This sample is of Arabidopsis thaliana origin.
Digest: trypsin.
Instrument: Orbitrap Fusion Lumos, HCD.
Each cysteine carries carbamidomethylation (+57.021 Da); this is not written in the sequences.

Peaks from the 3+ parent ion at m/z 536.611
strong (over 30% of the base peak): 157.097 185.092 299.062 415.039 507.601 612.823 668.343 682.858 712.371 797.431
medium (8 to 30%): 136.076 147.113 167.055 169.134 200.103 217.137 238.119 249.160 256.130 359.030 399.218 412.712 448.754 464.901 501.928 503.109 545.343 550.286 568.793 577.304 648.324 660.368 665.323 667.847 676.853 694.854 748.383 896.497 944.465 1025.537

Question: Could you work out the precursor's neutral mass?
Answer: 1606.811 Da, calculated as (m/z − 1.00728) × 3.

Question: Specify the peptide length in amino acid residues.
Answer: It has 14 residues.

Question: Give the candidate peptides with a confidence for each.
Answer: SPAQAQEVHDELRK
Estimated probability: 99%

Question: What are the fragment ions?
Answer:
ion	m/z
y1 +K	147.113
y4 +ELR	545.343
y5 +D	660.368
y6 +H	797.431
y6²⁺	399.218
y7 +V	896.497
y7²⁺	448.754
y8 +E	1025.537
y9²⁺ +Q	577.304
y10²⁺ +A	612.823
y11²⁺ +Q	676.853
y12²⁺ +A	712.371
y13³⁺ +P	507.601
b2 +SP	185.092
b3 +A	256.130
y9-NH3²⁺	568.793
y11-H2O²⁺	667.847
y11-NH3²⁺	668.343
b3-H2O	238.119
a2	157.097
int AQ	200.103